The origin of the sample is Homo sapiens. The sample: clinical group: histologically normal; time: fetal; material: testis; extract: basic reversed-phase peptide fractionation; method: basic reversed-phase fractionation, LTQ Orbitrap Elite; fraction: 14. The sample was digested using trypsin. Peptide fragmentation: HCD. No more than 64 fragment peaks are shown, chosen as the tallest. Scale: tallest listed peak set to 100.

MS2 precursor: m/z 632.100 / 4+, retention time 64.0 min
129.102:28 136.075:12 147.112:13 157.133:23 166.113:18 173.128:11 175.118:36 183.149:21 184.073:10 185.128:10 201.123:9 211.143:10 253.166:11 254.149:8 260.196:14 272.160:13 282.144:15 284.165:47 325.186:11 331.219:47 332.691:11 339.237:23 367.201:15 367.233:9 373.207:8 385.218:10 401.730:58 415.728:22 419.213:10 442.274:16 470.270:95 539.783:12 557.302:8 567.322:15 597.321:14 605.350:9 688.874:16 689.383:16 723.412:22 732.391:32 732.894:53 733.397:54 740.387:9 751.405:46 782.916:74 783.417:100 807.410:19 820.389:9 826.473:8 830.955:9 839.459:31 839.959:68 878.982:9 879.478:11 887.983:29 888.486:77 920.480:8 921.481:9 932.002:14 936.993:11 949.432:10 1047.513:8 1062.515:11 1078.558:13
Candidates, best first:
  LREAPPSPLTSLALLEEYVDRR | 99%
Modifications: none; Intensity explained: 68%; Source protein: EMILIN-3 (EMILIN3, Q9NT22); Protein positions: 286-307; Species: Homo sapiens; Residues whose order the peaks leave open: L1-A4, L12-E16, E17-D20
Explained peaks:
175.118	y1
331.219	y2
166.113	y2(2+)
419.213	y6(2+)
688.874	y11(2+)
732.391	y12(2+)
782.916	y13(2+)
839.459	y14(2+)
887.983	y15(2+)
470.270	b4
567.322	b5
284.165	b5(2+)
332.691	b6(2+)
751.405	b7
820.389	y6-17
949.432	y7-17
1062.515	y8-17
878.982	y15-18(2+)
879.478	y15-17(2+)
253.166	b2-17
733.397	b7-18
367.201	b7-18(2+)
415.728	b8-18(2+)
442.274	a4
723.412	a7
157.133	internal-LA-28
173.128	internal-SL-28
183.149	internal-PL-28
185.128	internal-LA
201.123	internal-SL
211.143	internal-PL
254.149	internal-SLA-18
272.160	internal-SLA
282.144	internal-PPS
373.207	internal-TSLA
136.075	immonium Y
689.383	y11(2+) 13C
732.894	y12(2+) 13C
783.417	y13(2+) 13C